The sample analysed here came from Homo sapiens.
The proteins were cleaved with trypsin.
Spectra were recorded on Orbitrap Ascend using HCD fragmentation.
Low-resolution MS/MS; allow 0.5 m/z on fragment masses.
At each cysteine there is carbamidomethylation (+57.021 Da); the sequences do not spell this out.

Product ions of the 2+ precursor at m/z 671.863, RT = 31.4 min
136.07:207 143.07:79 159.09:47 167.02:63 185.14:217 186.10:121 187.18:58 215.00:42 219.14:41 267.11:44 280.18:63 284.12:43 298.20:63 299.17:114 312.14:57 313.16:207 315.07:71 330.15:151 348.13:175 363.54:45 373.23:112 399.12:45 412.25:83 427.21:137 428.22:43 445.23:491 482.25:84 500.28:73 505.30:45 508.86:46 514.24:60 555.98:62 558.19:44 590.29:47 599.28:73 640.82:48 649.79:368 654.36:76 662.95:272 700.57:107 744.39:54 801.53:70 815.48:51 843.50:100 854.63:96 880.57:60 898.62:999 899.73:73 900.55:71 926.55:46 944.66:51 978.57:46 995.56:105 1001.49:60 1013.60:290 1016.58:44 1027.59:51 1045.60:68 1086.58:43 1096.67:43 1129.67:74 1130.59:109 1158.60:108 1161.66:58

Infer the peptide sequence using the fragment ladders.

Given a precursor m/z of 671.863 and a charge of 2+, the neutral mass equals 1341.711 Da.

Series: y; read from: C-terminus; start: water plus a proton (19.018):
y(n) 185.14: +166.12 = residues not identified by this step
y(n) 298.20: +113.06 = L/I
y(n) 500.28: +202.08 = maybe A + M, or D + S, or T + T; order not shown
y(n) 700.57: +200.29 = maybe A + E, or L/I + S, or T + V; order not shown
y(n) 801.53: +100.96 = T
y(n) 898.62: +97.09 = P
y(n) 1013.60: +114.98 = D
Final y -> MH+: 329.12 = residues not identified by this step

b ladder, starting at 1.007 for a proton, read from the N-terminus:
b(n) 330.15: +329.14 = residues not identified by this step
b(n) 445.23: +115.08 = D
b(n) 744.39: +299.16 = maybe L/I + W; order not shown
b(n) 843.50: +99.11 = V
b(n) 1045.60: +202.10 = maybe A + M, or D + S, or T + T; order not shown
b(n) 1158.60: +113.00 = L/I
Last b ion to MH+ minus water: 166.11 = residues not identified by this step

From b 744.39, y 700.57 and the neutral mass: 101.23 = T

What the steps support is [gap 329.14]DPTTV[gap 202.10]L[gap 166.12]; they leave the rest open. I and L are not distinguished.

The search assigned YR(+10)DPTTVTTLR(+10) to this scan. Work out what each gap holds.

- YR(+10): calculated 329.173, observed 329.14
- TT: calculated 202.095, observed 202.10
- R(+10): calculated 166.109, observed 166.12
Calculated mass 1341.716 Da; observed 1341.711 Da.

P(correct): 0.99
Assigned peaks: 185.14 y1 | 280.18 y2-H2O | 298.20 y2 | 312.14 b2-H2O | 313.16 b2-NH3 | 330.15 b2 | 427.21 b3-H2O | 445.23 b3 | 482.25 y4-H2O | 500.28 y4 | 662.95 precursor-H2O²⁺ | 700.57 y6 | 744.39 b6 | 801.53 y7 | 815.48 a7 | 843.50 b7 | 880.57 y8-H2O | 898.62 y8 | 899.73 y8 iso1 | 926.55 b8-H2O | 995.56 y9-H2O | 1013.60 y9 | 1027.59 b9-H2O | 1045.60 b9 | 1130.59 a10 | 1158.60 b10 | 1161.66 y10-H2O